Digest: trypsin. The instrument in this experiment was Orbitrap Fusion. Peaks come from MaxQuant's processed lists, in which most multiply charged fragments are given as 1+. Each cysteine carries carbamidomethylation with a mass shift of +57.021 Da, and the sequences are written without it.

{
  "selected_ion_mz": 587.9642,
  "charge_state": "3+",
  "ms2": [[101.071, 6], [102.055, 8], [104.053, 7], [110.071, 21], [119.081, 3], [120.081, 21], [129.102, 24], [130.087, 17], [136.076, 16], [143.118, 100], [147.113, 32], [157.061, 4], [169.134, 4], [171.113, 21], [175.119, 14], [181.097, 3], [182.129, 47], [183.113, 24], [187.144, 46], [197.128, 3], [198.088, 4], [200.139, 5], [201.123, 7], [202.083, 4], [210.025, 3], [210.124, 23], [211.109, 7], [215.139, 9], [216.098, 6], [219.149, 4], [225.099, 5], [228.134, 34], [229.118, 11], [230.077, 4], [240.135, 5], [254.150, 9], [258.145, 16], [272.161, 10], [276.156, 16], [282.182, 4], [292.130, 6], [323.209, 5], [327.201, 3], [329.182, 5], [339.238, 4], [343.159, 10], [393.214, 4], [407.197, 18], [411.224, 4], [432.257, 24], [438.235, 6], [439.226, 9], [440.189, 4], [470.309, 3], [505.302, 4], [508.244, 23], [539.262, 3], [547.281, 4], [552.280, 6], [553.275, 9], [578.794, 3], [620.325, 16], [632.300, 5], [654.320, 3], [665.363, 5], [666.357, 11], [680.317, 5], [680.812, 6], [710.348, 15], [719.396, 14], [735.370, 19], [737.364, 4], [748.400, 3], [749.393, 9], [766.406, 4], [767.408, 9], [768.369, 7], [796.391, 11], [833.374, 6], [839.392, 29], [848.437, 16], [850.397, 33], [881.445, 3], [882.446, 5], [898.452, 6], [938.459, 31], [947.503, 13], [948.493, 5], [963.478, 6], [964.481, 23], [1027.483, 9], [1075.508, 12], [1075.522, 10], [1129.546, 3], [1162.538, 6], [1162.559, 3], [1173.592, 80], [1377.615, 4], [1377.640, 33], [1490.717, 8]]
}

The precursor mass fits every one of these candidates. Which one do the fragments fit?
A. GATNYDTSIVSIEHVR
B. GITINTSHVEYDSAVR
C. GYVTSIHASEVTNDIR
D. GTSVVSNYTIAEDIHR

B: GITINTSHVEYDSAVR.

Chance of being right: 99%
What each peak is:
- 102.055: Imm-E
- 110.071: Imm-H
- 136.076: Imm-Y
- 143.118: a2
- 171.113: b2
- 175.119: y1
- 240.135: internal SAV-H2O
- 254.150: b3-H2O
- 258.145: internal SAV
- 272.161: b3
- 329.182: internal TIN
- 432.257: y4
- 440.189: internal NTSH
- 547.281: y5
- 632.300: y11 2+
- 680.317: y12-H2O 2+
- 680.812: y12-NH3 2+
- 710.348: y6
- 796.391: y14 2+
- 839.392: y7
- 881.445: precursor 2+
- 938.459: y8
- 1075.522: y9
- 1162.559: y10
- 1377.640: y12
- 1490.717: y13